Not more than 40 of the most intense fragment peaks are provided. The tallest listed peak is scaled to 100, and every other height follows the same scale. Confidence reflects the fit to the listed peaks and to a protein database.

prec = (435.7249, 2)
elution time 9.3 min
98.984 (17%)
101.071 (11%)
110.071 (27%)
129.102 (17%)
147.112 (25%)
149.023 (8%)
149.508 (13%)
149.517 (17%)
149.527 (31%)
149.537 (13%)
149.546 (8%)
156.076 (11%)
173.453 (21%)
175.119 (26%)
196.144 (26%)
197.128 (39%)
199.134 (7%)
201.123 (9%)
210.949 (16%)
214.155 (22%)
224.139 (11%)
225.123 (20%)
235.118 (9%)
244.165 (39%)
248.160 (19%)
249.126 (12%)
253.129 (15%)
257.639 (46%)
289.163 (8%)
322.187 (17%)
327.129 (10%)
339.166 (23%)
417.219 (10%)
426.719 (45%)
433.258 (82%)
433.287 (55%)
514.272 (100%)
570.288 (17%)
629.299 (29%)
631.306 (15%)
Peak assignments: 175.119 -> y1+ +R, 289.163 -> y2+ +N, 417.219 -> y3+ +Q, 514.272 -> y4+ +P, 257.639 -> y4++, 629.299 -> y5+ +D, 249.126 -> y4-NH3++, 224.139 -> b2-H2O+, 225.123 -> b2-NH3+, 339.166 -> b3-H2O+, 101.071 -> a1+, 214.155 -> a2+, 426.719 -> parent-H2O++
Candidate sequences:
  QLDPQNR | 99%
Elemental formula: C35H59N13O13
Bonds covered: 5 of 6
Source protein: Biosynthetic arginine decarboxylase (speA, Q8XCX9)
Observed mass: 869.435 Da
Order not shown by the fragments: Q1-L2

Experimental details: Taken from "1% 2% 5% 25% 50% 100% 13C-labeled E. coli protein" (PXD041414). Material from Escherichia coli was analysed. The sample: material: cells; medium: M9 minimal medium with glucose; extract: TCA-acetone protein extract, FASP tryptic digest; treatment: 13C-glucose labelling; dose: 5% 13C atom abundance. Peptides were generated by digestion with trypsin. Setup: Orbitrap Fusion, HCD.